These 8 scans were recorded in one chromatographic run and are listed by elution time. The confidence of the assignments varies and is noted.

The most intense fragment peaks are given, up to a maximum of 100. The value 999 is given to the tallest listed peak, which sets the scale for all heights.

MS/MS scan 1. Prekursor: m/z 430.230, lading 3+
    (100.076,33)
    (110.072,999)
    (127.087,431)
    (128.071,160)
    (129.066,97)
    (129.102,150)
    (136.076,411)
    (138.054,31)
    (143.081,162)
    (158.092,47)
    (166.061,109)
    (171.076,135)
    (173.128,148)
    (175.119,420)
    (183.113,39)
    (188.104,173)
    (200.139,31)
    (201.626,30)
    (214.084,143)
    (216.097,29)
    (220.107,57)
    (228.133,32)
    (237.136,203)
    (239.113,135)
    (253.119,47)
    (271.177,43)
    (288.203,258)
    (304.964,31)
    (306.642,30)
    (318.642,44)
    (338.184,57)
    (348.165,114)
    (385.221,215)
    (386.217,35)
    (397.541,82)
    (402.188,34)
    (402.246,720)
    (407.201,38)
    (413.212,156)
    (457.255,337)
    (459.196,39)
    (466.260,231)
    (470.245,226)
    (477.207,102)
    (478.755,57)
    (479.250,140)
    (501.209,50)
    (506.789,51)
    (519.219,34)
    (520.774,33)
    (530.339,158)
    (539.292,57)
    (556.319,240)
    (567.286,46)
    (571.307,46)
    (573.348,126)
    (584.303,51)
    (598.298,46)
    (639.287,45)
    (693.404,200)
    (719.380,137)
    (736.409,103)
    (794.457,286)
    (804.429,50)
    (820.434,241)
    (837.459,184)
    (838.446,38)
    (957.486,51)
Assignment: NTVHTYK(carb)NLR
Chance of being right: 0.90
Modified residues: carbamylation on K7; Formula: C55H89N19O17; Monoisotopic mass: 1287.6684 Da; Intensity explained: 53%; Bonds covered: 7 of 9; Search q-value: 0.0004; Organism: Dreissena polymorpha; Order not fixed by the main ion series: N1-T2, V3-H4
Fragment assignments:
110.072,Imm-H
136.076,Imm-Y
158.092,y(1)-17
175.119,y(1)
188.104,a(2)
200.139,int(NL-28)
201.626,y(3)^2+
216.097,b(2)
228.133,int(NL)
237.136,int(VH)
239.113,int(HT)
271.177,y(2)-17
288.203,y(2)
338.184,int(TVH)
385.221,y(3)-17
402.246,y(3)
478.755,y(7)-18^2+
479.250,y(7)-17^2+
556.319,y(4)-17
573.348,y(4)
719.380,y(5)-17
736.409,y(5)
820.434,y(6)-17
837.459,y(6)
957.486,y(7)-17

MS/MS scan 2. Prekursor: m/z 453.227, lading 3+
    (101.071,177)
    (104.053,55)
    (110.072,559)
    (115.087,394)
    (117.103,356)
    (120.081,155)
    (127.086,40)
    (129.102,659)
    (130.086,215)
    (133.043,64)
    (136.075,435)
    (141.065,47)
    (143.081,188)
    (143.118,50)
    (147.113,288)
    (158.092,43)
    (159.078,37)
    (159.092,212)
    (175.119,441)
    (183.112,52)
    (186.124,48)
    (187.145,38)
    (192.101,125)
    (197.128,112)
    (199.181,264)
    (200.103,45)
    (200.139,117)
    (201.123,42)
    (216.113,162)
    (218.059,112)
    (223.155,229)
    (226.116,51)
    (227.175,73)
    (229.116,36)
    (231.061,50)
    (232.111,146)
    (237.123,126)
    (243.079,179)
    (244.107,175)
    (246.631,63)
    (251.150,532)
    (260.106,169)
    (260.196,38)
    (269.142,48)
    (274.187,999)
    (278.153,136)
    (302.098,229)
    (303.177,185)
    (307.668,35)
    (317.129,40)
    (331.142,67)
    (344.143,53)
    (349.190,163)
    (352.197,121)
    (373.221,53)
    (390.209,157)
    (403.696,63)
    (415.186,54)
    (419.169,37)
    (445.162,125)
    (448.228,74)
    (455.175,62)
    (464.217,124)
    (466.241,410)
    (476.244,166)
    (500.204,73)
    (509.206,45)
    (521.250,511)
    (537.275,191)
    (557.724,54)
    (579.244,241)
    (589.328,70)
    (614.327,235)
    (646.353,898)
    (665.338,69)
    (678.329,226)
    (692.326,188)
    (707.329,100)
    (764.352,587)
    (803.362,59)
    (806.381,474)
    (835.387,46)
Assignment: HLTNAQIDDAMK at M+1
Chance of being right: 0.99
Modified residues: none; Formula: C56H93N17O20S; Monoisotopic mass: 1355.6503 Da; Intensity explained: 32%; Bonds covered: 10 of 11; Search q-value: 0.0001; Organism: Dreissena polymorpha; Order not fixed by the main ion series: H1-L2
Fragment assignments:
101.071,Imm-Q
104.053,Imm-M
110.072,Imm-H
129.102,y(1)-18
130.086,y(1)-17
147.113,y(1)
223.155,a(2)
251.150,b(2)
269.142,b(5)^2+
278.153,y(2)
302.098,int(DDA)
344.143,int(IDD)
349.190,y(3)
352.197,b(3)
448.228,b(4)-18
464.217,y(4)
466.241,b(4)
537.275,b(5)
579.244,y(5)
665.338,b(6)
692.326,y(6)
803.362,y(7)-17

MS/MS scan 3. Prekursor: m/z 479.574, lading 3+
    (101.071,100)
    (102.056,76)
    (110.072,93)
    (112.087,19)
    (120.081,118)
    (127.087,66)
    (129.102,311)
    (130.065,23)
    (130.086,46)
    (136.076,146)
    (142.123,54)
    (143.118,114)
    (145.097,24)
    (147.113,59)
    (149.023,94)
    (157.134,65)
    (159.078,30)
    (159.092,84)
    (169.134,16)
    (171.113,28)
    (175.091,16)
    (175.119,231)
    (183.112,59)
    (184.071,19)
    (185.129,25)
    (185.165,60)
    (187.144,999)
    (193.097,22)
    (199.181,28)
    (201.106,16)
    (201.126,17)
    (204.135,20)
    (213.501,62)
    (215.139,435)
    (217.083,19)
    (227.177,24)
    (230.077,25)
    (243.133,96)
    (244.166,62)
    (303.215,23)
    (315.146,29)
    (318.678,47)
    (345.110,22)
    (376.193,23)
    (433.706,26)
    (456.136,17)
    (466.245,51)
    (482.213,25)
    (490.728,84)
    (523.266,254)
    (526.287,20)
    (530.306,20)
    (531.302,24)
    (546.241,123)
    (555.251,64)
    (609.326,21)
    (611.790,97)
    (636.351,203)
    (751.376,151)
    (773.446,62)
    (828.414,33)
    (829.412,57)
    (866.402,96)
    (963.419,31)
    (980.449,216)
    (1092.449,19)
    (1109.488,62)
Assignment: TLLENDDLGM(diox)KR
Chance of being right: 0.90
Modified residues: dioxidation on M10; Formula: C58H101N17O23S; Monoisotopic mass: 1435.6977 Da; Intensity explained: 64%; Bonds covered: 10 of 11; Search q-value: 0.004; Organism: Dreissena polymorpha; Order not fixed by the main ion series: T1-L2
Fragment assignments:
102.056,Imm-E
112.087,Imm-R-17
143.118,int(LG-28)
171.113,int(LG)
175.119,y(1)
187.144,a(2)
199.181,int(LL-28)
215.139,b(2)
227.177,int(LL)
230.077,int(ND)
243.133,int(LE)
303.215,y(2)
318.678,y(5)^2+
376.193,y(6)^2+
433.706,y(7)^2+
466.245,y(3)
482.213,y(8)-17^2+
490.728,y(8)^2+
523.266,y(4)
546.241,y(9)-18^2+
555.251,y(9)^2+
611.790,y(10)^2+
636.351,y(5)
751.376,y(6)
866.402,y(7)
963.419,y(8)-17
980.449,y(8)
1109.488,y(9)

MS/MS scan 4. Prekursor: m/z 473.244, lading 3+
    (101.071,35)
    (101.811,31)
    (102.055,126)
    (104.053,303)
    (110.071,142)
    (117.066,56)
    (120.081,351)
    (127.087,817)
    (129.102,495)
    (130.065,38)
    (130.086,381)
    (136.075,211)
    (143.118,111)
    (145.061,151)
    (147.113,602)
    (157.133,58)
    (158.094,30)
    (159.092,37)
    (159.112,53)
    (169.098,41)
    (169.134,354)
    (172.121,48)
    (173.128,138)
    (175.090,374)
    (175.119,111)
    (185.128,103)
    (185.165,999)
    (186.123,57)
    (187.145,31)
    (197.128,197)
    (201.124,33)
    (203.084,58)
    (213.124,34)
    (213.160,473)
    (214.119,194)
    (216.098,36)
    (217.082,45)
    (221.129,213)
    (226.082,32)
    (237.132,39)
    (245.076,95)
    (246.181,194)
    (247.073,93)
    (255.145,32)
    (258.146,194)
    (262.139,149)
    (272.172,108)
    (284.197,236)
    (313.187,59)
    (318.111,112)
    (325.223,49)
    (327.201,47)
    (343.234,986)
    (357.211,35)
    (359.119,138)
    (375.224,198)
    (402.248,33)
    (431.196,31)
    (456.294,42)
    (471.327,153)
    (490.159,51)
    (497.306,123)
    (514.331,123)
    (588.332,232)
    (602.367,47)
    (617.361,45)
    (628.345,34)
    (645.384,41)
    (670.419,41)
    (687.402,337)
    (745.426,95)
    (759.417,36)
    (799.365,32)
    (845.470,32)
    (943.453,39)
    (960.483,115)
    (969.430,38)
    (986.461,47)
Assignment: no confident match

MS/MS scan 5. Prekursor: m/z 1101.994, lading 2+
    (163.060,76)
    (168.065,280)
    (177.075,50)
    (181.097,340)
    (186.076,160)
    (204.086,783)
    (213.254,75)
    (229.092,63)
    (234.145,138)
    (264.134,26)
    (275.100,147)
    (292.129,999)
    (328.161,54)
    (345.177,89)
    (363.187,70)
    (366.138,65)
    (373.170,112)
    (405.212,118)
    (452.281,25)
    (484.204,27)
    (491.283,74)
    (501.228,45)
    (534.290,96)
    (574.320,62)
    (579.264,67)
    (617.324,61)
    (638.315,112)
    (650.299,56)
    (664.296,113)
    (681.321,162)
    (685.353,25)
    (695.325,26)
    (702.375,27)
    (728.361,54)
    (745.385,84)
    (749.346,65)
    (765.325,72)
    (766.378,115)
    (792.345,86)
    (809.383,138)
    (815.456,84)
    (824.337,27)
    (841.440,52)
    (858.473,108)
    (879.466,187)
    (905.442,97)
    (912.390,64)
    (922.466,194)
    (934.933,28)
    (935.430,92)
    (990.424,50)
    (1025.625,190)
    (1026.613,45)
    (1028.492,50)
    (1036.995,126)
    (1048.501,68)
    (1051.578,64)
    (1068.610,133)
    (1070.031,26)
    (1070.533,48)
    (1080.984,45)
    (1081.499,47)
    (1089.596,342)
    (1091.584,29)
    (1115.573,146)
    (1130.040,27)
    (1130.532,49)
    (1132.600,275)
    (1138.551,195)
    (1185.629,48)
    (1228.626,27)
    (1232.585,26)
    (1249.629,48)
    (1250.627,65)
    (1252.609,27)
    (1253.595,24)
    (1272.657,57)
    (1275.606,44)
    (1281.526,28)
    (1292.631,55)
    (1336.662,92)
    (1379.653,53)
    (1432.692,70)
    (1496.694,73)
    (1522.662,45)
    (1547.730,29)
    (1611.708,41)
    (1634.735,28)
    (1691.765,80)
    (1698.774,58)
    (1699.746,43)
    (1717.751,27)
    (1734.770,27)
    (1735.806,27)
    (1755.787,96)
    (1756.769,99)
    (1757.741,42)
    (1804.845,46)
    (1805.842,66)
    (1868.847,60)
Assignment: YQLGSDC(cam)SC(cam)PILQM(ox)K(carb)ESK
Chance of being right: 0.90
Modified residues: carbamidomethylation on C7, carbamidomethylation on C9, oxidation on M14 and carbamylation on K15; Formula: C90H147N25O33S3; Monoisotopic mass: 2201.9755 Da; Intensity explained: 40%; Bonds covered: 12 of 17; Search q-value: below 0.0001; Organism: Dreissena polymorpha; Order not fixed by the main ion series: Y1-Q2, G4-D6, P10-I11, S17-K18
Fragment assignments:
234.145,y(2)
264.134,a(2)
275.100,b(2)-17
292.129,b(2)
345.177,y(3)-18
363.187,y(3)
373.170,int(LGSD)
405.212,b(3)
534.290,y(4)
617.324,y(5)-64
638.315,y(10)-17^2+
664.296,b(6)
681.321,y(5)
745.385,y(6)-64
792.345,y(6)-17
809.383,y(6)
858.473,y(7)-64
905.442,y(7)-17
912.390,b(15)-17^2+
922.466,y(7)
1068.610,y(9)-64
1115.573,y(9)-17
1132.600,y(9)
1228.626,y(10)-64
1275.606,y(10)-17
1281.526,b(11)
1292.631,y(10)
1379.653,y(11)
1522.662,b(13)
1734.770,y(15)-64

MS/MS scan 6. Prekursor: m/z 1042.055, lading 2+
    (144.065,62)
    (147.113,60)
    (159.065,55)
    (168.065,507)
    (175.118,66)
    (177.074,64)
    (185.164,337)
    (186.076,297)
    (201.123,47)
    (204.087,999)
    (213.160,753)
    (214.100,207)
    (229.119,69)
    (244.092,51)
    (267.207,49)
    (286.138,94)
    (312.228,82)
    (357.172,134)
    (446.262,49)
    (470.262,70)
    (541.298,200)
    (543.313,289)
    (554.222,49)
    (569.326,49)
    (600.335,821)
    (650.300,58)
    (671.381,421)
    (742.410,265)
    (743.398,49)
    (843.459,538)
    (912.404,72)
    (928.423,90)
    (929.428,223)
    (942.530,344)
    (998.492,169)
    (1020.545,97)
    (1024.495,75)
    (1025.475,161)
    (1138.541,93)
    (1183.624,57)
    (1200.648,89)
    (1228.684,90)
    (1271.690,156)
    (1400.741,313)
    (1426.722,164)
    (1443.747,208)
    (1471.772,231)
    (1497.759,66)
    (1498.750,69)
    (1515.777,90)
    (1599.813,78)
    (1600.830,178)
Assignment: VLVEGAAGDASK(carb)VTAAGPGLEK
Chance of being right: 0.90
Modified residues: carbamylation on K12; Formula: C89H151N25O32; Monoisotopic mass: 2082.0957 Da; Intensity explained: 51%; Bonds covered: 14 of 21; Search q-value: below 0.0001; Organism: Dreissena polymorpha; Order not fixed by the main ion series: V1-L2, E4-A6, G8-D9, S11-K12, G19-E21
Fragment assignments:
147.113,y(1)
185.164,a(2)
201.123,int(VT)
213.160,b(2)
229.119,int(VE)
244.092,int(AGD)
286.138,int(VEG)
312.228,b(3)
446.262,y(4)
543.313,y(5)
569.326,b(6)
600.335,y(6)
671.381,y(7)
742.410,y(8)
843.459,y(9)
942.530,y(10)
1183.624,y(12)-17
1200.648,y(12)
1271.690,y(13)
1426.722,y(15)-17
1443.747,y(15)
1497.759,y(16)-17
1498.750,y(16)-17 M+1

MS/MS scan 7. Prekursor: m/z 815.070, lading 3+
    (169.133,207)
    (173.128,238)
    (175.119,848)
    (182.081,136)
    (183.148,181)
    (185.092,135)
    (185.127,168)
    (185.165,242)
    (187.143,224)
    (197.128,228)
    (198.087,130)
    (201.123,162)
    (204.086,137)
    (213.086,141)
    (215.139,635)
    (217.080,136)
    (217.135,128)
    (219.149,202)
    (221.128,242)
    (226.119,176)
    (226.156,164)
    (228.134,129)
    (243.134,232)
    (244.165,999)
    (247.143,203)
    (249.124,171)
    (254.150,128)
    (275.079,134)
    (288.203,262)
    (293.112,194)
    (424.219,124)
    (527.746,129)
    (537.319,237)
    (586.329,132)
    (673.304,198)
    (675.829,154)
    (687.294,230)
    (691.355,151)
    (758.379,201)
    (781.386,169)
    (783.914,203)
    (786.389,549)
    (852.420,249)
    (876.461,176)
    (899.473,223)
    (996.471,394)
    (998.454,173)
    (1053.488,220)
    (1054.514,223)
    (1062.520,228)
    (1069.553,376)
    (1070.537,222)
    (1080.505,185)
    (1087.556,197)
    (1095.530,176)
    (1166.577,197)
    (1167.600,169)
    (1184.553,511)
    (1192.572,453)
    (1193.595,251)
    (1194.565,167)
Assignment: RTWDNILSTYPVFEQQESTK at M+1
Chance of being right: 0.90
Modified residues: none; Formula: C109H164N28O36; Monoisotopic mass: 2441.1863 Da; Intensity explained: 21%; Bonds covered: 8 of 19; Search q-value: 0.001; Organism: Dreissena polymorpha; Order not fixed by the main ion series: R1-N5, S8-T9, F13-E17, S18-K20
Fragment assignments:
673.304,b(5)
786.389,b(6)
899.473,b(7)
996.471,y(8)
1054.514,b(17)^2+
1069.553,b(9)-18
1070.537,b(9)-17
1087.556,b(9)
1095.530,y(9)
1192.572,y(10)

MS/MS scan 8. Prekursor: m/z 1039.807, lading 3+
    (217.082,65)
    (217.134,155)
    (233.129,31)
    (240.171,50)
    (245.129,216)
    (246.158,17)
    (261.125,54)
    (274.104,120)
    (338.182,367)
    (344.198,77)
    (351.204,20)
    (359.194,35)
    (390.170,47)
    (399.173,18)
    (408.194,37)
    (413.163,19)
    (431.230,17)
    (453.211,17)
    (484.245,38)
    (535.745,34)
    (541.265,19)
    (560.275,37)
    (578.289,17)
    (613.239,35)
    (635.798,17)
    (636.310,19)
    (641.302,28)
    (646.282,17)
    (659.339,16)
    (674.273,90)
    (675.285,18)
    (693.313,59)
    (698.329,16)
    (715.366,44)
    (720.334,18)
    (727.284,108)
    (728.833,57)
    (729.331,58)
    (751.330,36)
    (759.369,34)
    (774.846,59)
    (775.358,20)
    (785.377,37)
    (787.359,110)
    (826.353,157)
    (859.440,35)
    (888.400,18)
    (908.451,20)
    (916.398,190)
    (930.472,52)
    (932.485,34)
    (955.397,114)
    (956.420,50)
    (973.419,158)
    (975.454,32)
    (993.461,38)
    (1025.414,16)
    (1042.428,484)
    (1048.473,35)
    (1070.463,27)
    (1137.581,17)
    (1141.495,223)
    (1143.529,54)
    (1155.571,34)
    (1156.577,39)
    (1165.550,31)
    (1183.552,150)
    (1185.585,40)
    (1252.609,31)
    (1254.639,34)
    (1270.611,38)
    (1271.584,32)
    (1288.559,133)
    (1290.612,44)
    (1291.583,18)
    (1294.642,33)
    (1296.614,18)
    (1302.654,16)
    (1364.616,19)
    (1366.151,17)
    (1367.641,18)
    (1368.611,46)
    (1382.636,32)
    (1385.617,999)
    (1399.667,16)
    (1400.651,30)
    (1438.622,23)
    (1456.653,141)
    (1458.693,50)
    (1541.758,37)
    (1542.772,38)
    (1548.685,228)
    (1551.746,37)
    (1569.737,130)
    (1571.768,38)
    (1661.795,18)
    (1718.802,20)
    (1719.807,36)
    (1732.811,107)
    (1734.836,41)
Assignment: (carb)-TMHGGFLEGPISEGIYPFVSEVNC(cam)DYR
Chance of being right: 0.40
Also possible: another sequence or form [0.60]
Fragment assignments:
217.082,int(SE)
217.134,int(PF-28)
233.129,int(YP-28)
245.129,int(PF)
261.125,int(YP)
274.104,int(SEG)
338.182,y(2)
344.198,int(PFV)
408.194,int(YPF)
413.163,b(3)
431.230,int(GIYP)
453.211,y(3)
484.245,int(PISEG)
535.745,b(10)^2+
560.275,int(PFVSE)
613.239,y(4)
635.798,b(12)^2+
646.282,a(6)
659.339,int(PFVSEV)
674.273,b(6)
693.313,y(11)^2+
727.284,y(5)
728.833,b(14)^2+
729.331,b(14)^2+ M+1
774.846,y(12)^2+
785.377,b(15)^2+
787.359,b(7)
826.353,y(6)
888.400,a(8)
916.398,b(8)
955.397,y(7)
973.419,b(9)
1025.414,y(8)-17
1042.428,y(8)
1070.463,b(10)
1141.495,y(9)
1155.571,a(11)
1156.577,a(11) M+1
1165.550,b(11)-18
1183.552,b(11)
1288.559,y(10)
1368.611,y(11)-17
1385.617,y(11)
1456.653,b(14)
1548.685,y(12)
1551.746,b(15)-18
1569.737,b(15)
1718.802,y(14)
1719.807,y(14) M+1
1732.811,b(16)

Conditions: The sample originates from Dreissena polymorpha. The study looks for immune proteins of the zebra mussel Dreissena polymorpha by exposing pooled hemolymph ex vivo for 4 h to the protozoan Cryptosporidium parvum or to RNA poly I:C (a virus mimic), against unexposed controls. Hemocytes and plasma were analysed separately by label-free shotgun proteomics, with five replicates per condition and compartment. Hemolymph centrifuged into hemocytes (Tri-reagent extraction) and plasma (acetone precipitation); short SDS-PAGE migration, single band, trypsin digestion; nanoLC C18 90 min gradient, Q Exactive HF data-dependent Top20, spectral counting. The peptides result from digestion with trypsin. The instrument in this experiment was Q Exactive HF.